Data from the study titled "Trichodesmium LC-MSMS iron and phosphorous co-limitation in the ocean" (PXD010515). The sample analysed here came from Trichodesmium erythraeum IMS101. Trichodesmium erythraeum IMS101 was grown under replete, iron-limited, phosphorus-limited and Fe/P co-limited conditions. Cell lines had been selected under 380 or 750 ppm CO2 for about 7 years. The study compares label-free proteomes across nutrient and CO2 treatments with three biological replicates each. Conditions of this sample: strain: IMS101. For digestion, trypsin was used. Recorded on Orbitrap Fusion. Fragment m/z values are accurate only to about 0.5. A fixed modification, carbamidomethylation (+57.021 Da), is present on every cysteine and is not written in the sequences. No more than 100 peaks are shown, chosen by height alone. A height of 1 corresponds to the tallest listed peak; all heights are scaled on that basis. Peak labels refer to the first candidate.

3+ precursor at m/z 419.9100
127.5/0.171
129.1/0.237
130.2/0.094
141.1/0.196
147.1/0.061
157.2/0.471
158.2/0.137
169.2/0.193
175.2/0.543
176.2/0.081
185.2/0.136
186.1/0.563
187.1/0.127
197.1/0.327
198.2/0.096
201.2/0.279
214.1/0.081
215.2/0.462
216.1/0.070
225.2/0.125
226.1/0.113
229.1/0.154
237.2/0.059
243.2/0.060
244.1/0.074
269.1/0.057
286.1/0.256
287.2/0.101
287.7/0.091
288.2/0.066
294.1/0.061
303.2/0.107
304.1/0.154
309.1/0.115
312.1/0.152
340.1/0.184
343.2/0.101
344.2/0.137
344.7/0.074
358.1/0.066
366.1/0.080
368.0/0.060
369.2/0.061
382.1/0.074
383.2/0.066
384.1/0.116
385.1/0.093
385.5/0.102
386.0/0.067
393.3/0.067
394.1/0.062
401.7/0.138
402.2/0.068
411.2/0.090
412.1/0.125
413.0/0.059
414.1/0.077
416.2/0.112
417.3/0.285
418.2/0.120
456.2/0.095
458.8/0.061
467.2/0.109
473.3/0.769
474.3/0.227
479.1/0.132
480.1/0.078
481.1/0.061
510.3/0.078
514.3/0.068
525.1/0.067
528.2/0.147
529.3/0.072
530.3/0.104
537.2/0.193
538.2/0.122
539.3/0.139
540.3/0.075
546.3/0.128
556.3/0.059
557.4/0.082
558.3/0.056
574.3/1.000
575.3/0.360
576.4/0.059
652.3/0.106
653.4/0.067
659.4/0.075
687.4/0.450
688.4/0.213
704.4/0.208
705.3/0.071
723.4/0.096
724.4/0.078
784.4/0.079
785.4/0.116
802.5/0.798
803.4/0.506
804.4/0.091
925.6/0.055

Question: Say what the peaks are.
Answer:
mz,ion
157.2,y1-H2O
175.2,y1
186.1,a2
197.1,b2-NH3
214.1,b2
237.2,y4++
286.1,b5++ or y2-NH3
287.7,y5++
303.2,y2
343.2,b3
344.2,y6++
401.7,y7++
416.2,y3
456.2,b4
473.3,y4
474.3,y4 13C
557.4,y5-NH3
574.3,y5
575.3,y5 13C
687.4,y6
688.4,y6 13C
784.4,y7-H2O
785.4,b7
802.5,y7
803.4,y7 13C

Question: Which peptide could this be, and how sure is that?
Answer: {"NVEIDLTGLKR": "99%"}

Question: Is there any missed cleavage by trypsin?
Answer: The number of missed sites is 1: after K10.

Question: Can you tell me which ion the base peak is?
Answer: That's y5 at m/z 574.3, in other words the last 5 residues (TGLKR), charge 1+.

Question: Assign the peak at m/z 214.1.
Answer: The peak at m/z 214.1 is assigned to b2, which represents the first 2 residues (NV), charge 1+.

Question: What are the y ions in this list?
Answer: y1, y2, y3, y4, y5, y6 and y7.